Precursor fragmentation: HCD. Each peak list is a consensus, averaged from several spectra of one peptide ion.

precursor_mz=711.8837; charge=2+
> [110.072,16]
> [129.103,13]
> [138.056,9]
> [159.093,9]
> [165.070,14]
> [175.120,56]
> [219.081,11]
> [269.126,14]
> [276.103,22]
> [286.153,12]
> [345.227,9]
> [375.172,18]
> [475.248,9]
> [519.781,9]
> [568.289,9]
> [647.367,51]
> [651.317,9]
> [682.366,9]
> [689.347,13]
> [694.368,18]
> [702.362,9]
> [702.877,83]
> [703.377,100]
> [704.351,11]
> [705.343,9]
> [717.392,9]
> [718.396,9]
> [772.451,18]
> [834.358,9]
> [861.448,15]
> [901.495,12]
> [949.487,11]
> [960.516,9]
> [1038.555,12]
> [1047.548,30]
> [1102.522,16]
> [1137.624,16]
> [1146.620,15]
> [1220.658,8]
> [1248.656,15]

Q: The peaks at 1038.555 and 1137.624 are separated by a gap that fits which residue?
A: The spacing of 99.069 matches valine (V), whose residue mass is 99.068.

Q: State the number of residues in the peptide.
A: It has 11 residues.

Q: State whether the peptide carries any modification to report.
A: None to report.

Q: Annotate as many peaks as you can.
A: 175.120 (y1), 772.451 (y6), 901.495 (y7), 1038.555 (y8), 519.781 (y8^2), 1137.624 (y9), 647.367 (y10^2), 286.153 (b2), 949.487 (b8), 475.248 (b8^2), 568.289 (b9^2), 1248.656 (b10), 269.126 (b2-NH3), 1220.658 (a10), 702.877 (prec-H2O^2), 703.377 (prec-NH3^2), 110.072 (Imm-H), 159.093 (Imm-W)

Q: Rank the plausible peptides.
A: ERVHELANWLR
Assignment confidence: almost certain

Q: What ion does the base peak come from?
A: Assignment for m/z 703.377: prec-NH3^2, i.e. the whole peptide after loss of ammonia.

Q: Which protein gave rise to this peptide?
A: ATP-dependent RNA helicase SrmB (srmB, P21507), residues 259 to 269.